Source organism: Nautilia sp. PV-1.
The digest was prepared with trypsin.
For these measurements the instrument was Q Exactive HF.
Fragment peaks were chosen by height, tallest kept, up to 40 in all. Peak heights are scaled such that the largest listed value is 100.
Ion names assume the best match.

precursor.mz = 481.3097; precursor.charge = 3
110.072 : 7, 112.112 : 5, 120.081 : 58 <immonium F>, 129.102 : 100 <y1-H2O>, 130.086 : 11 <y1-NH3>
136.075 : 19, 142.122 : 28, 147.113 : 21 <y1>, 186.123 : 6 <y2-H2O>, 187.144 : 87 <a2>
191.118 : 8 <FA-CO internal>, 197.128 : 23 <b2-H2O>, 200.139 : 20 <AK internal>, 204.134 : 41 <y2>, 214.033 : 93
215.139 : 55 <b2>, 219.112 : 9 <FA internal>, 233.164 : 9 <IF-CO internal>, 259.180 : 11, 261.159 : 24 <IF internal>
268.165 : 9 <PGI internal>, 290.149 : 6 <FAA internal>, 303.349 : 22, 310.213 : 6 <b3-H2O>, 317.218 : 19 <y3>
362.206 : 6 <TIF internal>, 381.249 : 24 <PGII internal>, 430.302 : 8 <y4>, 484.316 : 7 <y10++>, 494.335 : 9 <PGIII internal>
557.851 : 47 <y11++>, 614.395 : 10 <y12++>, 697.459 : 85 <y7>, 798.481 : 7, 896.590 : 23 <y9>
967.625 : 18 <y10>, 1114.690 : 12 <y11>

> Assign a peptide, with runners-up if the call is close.
ITIFAAKPGIIIGK (0.99)

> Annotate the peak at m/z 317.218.
m/z 317.218 = y3; the last 3 residues (IGK), charge 1+.

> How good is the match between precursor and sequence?
Calc. m/z 481.3096, error +0.3 ppm.

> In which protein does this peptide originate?
Small ribosomal subunit protein uS3 (rpsC, B9L6M7, Nautilia profundicola), residues 66 to 79.

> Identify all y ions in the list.
y1, y2, y3, y4, y7, y9, y10, y11 and y12.